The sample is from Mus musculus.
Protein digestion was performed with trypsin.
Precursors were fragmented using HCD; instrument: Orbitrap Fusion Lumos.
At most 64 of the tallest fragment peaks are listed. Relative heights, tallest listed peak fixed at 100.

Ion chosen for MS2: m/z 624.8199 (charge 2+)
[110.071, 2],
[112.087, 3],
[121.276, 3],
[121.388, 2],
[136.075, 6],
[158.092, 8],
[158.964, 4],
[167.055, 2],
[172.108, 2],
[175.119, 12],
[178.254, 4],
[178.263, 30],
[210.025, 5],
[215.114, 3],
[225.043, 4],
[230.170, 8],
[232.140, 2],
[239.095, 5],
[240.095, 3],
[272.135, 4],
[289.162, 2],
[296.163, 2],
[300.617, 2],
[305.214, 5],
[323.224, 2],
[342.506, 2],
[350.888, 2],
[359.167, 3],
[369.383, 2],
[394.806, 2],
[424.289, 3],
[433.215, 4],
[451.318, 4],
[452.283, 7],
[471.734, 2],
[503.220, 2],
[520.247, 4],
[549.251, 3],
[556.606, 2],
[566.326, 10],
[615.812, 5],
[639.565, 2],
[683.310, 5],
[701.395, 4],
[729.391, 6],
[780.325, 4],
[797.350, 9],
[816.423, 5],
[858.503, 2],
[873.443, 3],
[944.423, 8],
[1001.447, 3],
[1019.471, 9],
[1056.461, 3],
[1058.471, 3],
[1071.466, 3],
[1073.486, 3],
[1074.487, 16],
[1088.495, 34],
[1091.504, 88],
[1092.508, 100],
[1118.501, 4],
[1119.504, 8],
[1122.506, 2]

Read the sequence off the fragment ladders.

A neutral mass of 1247.625 Da follows from the precursor at m/z 624.8199 with charge 2+.

For the y series, read from the C-terminus and start from water plus a proton (19.018):
y1 175.119: +156.101 = R
y2 232.140: +57.021 = G
y3 289.162: +57.022 = G
y5 433.215: +144.053 = possibly G + S (order not shown)
y6 520.247: +87.032 = S
y7 683.310: +163.063 = Y
y8 797.350: +114.040 = N
Spacing between the final y ion and MH+: 451.28 = F with the terminal +304.21

We read the b series from the N-terminus, starting from a proton (1.007):
b1 452.283: +451.276 = F with the terminal +304.21
b2 566.326: +114.043 = N
b3 729.391: +163.065 = Y
b4 816.423: +87.032 = S
b5 873.443: +57.020 = G

b 873.443 plus y 289.162 differs from the neutral mass plus two protons by 87.03 = S

We match the spectrum to (+304.21)-FNYSGSGGR, calculated mass 1247.622 Da.

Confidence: 0.99
Assignments: 112.087 [imm(R-NH3)], 136.075 [imm(Y)], 158.092 [y(1)-NH3], 175.119 [y(1)], 215.114 [y(2)-NH3], 232.140 [y(2)], 272.135 [y(3)-NH3], 289.162 [y(3)], 305.214 [tag ion], 359.167 [y(4)-NH3], 424.289 [a(1)], 433.215 [y(5)], 452.283 [b(1)], 503.220 [y(6)-NH3], 520.247 [y(6)], 566.326 [b(2)], 615.812 [prec-H2O++], 683.310 [y(7)], 701.395 [a(3)], 729.391 [b(3)], 780.325 [y(8)-NH3], 797.350 [y(8)], 816.423 [b(4)], 873.443 [b(5)]